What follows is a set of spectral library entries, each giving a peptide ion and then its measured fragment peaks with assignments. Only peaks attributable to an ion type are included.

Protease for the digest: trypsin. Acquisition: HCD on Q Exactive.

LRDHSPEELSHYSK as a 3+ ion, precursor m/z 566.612
129.102; I=59 <y1-H2O>
130.086; I=27 <y1-NH3>
136.076; I=45 <imm. Y>
147.113; I=38 <y1>
199.108; I=34 <y3(2+)>
216.134; I=18 <y2-H2O>
225.098; I=24 <internal HS>
227.102; I=42 <internal PE>
234.145; I=72 <y2>
261.642; I=57 <b4(2+)>
296.153; I=18 <b5-H2O(2+)>
305.158; I=64 <b5(2+)>
353.685; I=19 <b6(2+)>
356.145; I=28 <internal PEE>
385.219; I=32 <b3>
388.161; I=22 <internal SHY>
397.208; I=45 <y3>
418.206; I=37 <b7(2+)>
473.722; I=17 <b8-H2O(2+)>
482.728; I=45 <b8(2+)>
494.283; I=17 <a4>
522.278; I=82 <b4>
534.267; I=21 <y4>
545.264; I=63 <y9(2+)>
560.609; I=48 <parent-H2O(3+)>
573.780; I=18 <b10-H2O(2+)>
581.315; I=31 <a5>
591.300; I=39 <b5-H2O>
609.310; I=100 <b5>
621.299; I=45 <y5>
734.383; I=35 <y6>
863.424; I=45 <y7>
964.448; I=21 <b8>
992.467; I=37 <y8>
1089.520; I=37 <y9>
1146.554; I=22 <b10-H2O>
Match confidence: near certain, 99%